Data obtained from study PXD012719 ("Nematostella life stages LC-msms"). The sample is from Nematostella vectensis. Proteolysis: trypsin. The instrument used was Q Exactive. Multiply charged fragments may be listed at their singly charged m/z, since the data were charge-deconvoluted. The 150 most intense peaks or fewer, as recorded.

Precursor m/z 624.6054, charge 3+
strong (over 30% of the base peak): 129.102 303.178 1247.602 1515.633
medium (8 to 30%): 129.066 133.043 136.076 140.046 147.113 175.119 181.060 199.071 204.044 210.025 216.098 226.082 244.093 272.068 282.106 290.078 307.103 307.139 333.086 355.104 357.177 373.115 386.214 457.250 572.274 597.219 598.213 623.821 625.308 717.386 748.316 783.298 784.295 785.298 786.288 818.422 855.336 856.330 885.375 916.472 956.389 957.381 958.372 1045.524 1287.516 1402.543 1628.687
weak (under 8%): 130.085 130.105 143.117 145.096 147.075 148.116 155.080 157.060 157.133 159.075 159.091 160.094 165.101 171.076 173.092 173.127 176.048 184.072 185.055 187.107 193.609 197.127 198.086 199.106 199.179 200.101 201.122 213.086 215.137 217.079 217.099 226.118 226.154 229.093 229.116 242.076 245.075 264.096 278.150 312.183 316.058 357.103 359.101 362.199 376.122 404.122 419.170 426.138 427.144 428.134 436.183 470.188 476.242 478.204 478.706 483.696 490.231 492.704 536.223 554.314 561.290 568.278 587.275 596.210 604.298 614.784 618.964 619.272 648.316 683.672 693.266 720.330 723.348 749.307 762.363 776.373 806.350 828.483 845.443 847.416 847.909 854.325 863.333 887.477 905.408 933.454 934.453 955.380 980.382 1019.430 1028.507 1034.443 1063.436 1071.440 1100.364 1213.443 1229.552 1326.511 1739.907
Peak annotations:
175.12 → y1
216.10 → a2
217.10 → a2 13C
226.08 → b2-H2O
244.09 → b2
303.18 → y2
357.18 → b3
478.71 → y8++
536.22 → y9++
693.27 → y12-NH3++
748.32 → y6
749.31 → y13-H2O++
806.35 → y14-NH3++
885.38 → y7
1071.44 → y9
1287.52 → y11
1402.54 → y12
1515.63 → y13
1628.69 → y14
Best hit: NELLDSEDAHNSEDQR, probability 0.99
Mods: none
Chemical formula: C73H114N24O34
Backbone bonds with an ion: 10 of 15
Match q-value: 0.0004
Order not fixed by the main ion series: N1-E2, S6-E7, N11-D14